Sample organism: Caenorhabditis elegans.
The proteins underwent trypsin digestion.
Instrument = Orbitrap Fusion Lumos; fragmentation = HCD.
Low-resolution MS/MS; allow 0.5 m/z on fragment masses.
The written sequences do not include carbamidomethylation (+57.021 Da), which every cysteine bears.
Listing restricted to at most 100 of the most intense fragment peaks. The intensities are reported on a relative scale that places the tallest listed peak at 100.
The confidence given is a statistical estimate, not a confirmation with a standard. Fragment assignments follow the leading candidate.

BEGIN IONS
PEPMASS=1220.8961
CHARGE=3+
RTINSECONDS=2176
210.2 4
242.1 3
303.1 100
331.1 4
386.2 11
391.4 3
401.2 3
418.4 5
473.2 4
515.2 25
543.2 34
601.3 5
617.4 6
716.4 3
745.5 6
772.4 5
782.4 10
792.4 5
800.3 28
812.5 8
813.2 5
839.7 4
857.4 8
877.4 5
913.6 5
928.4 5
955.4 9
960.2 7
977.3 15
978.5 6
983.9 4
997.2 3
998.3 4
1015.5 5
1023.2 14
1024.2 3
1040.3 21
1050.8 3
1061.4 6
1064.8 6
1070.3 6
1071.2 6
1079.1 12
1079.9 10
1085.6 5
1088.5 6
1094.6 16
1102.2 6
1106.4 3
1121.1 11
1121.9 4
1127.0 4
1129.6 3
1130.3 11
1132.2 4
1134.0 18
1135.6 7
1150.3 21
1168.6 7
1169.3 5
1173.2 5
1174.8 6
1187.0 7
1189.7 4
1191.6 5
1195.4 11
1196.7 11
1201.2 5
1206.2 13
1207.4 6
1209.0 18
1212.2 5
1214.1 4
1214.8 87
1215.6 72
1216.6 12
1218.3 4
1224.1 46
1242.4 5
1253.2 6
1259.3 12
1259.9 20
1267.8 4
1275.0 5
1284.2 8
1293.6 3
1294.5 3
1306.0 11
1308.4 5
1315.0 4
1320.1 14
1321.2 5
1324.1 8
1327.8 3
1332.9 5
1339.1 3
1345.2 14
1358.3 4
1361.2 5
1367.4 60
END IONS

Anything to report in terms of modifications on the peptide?
Yes (cyclisation to pyroglutamate on the N-terminus).

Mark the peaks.
303.1: y2
1367.4: y25^2
1224.1: y22^2
543.2: b5
800.3: b7
515.2: a5
1040.3: y29^3
1150.3: y32^3
1259.9: y23^2
1094.6: y9
977.3: y17^2
1023.2: y8
1320.1: b26^2
1195.4: y21^2
1130.3: y20^2
1196.7: b12-H2O
782.4: b7-H2O
1284.2: b25^2
857.4: b8
617.4: y5
928.4: b9
1015.5: b10
1127.0: b22^2
1024.2: y8+i

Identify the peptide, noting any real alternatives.
(pyro)-QTSGWKEGASQAGMTGFGAFRNNTVAFMQAQDQR [99%]

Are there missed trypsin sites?
Yes, 2; the enzyme did not cut after K6 and R21.